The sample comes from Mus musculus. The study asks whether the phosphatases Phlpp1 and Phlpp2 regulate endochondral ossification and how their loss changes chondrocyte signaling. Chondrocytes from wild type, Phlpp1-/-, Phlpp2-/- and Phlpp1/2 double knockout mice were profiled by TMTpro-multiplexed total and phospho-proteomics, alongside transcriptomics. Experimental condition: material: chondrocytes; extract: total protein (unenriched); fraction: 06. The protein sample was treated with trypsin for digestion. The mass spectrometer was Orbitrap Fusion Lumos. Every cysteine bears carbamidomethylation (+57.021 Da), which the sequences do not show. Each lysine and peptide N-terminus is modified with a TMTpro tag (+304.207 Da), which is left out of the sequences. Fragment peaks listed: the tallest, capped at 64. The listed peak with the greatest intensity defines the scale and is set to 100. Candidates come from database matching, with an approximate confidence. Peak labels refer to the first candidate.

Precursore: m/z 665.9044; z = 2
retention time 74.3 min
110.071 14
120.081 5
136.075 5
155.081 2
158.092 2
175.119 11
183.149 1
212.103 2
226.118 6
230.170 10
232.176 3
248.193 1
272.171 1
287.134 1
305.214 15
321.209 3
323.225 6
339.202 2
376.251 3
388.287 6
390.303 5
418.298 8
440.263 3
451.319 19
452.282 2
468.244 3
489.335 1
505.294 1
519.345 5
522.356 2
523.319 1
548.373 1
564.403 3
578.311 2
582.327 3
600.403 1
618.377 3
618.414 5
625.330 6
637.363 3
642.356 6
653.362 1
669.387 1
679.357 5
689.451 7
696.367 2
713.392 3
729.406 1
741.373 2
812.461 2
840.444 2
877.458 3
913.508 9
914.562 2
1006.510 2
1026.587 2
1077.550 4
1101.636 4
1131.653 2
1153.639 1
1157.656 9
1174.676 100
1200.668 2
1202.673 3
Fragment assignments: 305.214 is whole tag; 175.119 is y1; 913.508 is y9; 418.298 is b1; 689.451 is b4; 642.356 is y6; 625.330 is y6-NH3; 226.118 is APG internal; 390.303 is a1; 618.414 is b3; 519.345 is b2; 468.244 is PGALE internal; 713.392 is y7; 696.367 is y7-NH3; 812.461 is y8; 339.202 is PGAL internal; 158.092 is y1-NH3; 914.562 is b7; 600.403 is b3-H2O; 287.134 is y2-NH3
Top hit: ITVAPGALER (prob. 99%)
Precursor error: +0.1 ppm | Matched intensity: 29% | Protein's organism: Mus musculus | Residues whose order the peaks leave open: P5-A7, L8-E9